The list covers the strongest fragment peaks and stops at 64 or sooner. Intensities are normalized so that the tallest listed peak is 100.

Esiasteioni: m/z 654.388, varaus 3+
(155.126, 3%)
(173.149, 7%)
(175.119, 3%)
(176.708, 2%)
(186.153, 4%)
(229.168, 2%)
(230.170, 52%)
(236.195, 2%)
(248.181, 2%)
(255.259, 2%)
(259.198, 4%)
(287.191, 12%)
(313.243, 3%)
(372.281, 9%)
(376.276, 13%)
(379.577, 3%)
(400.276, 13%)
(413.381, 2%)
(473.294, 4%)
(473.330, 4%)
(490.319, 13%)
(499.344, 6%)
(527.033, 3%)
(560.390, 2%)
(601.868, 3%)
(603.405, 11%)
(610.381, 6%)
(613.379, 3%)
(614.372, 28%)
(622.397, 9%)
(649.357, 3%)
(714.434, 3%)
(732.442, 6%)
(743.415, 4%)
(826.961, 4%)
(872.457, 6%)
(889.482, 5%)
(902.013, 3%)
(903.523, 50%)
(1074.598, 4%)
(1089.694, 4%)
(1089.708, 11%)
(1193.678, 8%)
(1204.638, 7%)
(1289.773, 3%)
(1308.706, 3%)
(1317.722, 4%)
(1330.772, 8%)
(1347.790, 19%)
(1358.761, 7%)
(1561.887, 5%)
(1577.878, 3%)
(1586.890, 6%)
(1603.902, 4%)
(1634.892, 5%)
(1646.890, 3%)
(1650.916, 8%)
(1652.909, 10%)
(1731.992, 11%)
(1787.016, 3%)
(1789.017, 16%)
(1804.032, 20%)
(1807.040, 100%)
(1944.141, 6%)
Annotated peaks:
- 376.276: y(1) +K[TMT6plex]
- 490.319: y(2) +N
- 603.405: y(3) +I
- 732.442: y(4) +E
- 1089.708: y(5) +K[TMT6plex]
- 1347.790: y(7) +EE
- 1561.887: y(9) +VD
- 287.191: b(1) +[TMT6plex]-G
- 400.276: b(2) +I
- 499.344: b(3) +V
- 614.372: b(4) +D
- 743.415: b(5) +E
- 872.457: b(6) +E
- 1358.761: b(8) +K[TMT6plex]E
- 473.294: y(2)-NH3
- 714.434: y(4)-H2O
- 1330.772: y(7)-NH3
- 259.198: a(1)
- 372.281: a(2)
- 230.170: intact tag
Best hit: [TMT6plex]-GIVDEEK[TMT6plex]EINK[TMT6plex] (99%)
Elemental formula: C78[13C]12H152N17[15N]3O27
Calculated monoisotopic mass: 1960.1449 Da
Bond coverage: 10 of 10
Neutral mass: 1960.142 Da
Order not shown by the fragments: none

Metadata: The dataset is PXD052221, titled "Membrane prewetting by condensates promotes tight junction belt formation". Sample organism: Canis lupus familiaris. Experimental condition: strain: MDCK-II. The digest was prepared with trypsin. Source instrument: Orbitrap Fusion Lumos.